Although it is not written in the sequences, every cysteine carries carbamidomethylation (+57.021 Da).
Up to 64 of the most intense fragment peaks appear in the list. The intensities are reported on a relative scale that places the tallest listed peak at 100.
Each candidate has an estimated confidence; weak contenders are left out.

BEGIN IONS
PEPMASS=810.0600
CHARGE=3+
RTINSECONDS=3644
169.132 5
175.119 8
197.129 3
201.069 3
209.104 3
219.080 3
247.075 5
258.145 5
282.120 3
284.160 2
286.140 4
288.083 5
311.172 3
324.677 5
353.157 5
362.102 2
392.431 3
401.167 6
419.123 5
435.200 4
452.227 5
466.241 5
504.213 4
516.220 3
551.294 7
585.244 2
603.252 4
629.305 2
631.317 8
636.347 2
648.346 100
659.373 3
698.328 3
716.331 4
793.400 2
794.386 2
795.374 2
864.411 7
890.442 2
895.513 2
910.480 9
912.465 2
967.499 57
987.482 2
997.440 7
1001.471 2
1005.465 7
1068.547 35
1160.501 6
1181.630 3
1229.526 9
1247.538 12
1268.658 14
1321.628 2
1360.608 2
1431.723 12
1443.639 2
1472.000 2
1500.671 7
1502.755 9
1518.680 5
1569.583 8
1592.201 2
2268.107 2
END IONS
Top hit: MDN[Deamidated]GLIGSHAYSLTGVYPVNYR
P(correct): 0.99
Modified residues: deamidation on N3 | Elemental formula: C108H162N28O34S | Explained intensity: 82% | Bond coverage: 14 of 21 | Precursor neutral mass: 2427.158 Da | Stretches of unproven order: M1-D2, L5-H9, V16-Y17, N20-Y21
Annotated peaks: 648.346 = y5, 967.499 = y8, 1068.547 = y9, 1268.658 = y11, 1431.723 = y12, 1247.538 = b12, 1502.755 = y13, 910.480 = y7, 1229.526 = b12-H2O, 175.119 = y1, 631.317 = y5-NH3, 997.440 = b10, 1500.671 = b15-H2O, 551.294 = y4, 1160.501 = b11, 401.167 = int. DN[Deamidated]GL, 452.227 = y3, 1518.680 = b15, 258.145 = int. IGS, 324.677 = y5++, 169.132 = int. PV-CO, 288.083 = int. DN[Deamidated]G, 353.157 = int. GSHA, 247.075 = b2, 419.123 = b4, 286.140 = int. N[Deamidated]GL, 435.200 = y3-NH3, 1181.630 = y10, 311.172 = int. PVN, 219.080 = a2, 197.129 = int. PV, 209.104 = int. HA, 282.120 = int. GSH, 794.386 = y6-NH3, 362.102 = b3, 1360.608 = b13

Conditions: This sample is of Schistosoma mansoni origin. Conditions of this sample: material: esophageal fragment; time: adult, 45 days after mouse infection. Digest: trypsin.